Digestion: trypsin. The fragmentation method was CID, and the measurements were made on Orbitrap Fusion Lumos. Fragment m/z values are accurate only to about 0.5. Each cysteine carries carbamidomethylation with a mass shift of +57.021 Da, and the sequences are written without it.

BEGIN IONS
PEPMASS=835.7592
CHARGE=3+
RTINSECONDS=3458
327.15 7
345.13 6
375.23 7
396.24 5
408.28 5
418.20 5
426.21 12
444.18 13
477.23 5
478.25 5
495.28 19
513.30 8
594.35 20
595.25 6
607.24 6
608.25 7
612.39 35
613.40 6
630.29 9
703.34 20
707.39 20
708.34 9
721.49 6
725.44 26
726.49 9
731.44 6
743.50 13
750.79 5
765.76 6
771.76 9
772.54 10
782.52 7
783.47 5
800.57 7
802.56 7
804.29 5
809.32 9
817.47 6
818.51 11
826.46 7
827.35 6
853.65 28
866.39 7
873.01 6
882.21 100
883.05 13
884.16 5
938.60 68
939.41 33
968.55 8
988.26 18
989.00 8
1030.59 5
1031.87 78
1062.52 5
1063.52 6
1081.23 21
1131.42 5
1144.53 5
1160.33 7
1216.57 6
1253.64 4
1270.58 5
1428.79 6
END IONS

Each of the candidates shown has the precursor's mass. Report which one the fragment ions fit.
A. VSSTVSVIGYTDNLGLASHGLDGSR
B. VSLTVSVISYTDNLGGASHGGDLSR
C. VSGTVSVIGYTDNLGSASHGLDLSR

Choice C, VSGTVSVIGYTDNLGSASHGLDLSR.

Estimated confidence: confident
Ions assigned: 327.15 b4-H2O, 345.13 b4, 375.23 y3, 426.21 b5-H2O, 444.18 b5, 513.30 b6-H2O, 612.39 b7-H2O, 613.40 b7-H2O isotope, 630.29 b7, 721.49 y14 2+, 725.44 b8-H2O, 726.49 b8-H2O isotope, 743.50 b8, 771.76 y15 2+, 800.57 b9, 853.65 y16 2+, 866.39 y8-H2O, 882.21 y17 2+, 938.60 y18 2+, 988.26 y19 2+, 1031.87 y20 2+, 1081.23 y21 2+, 1160.33 y23 2+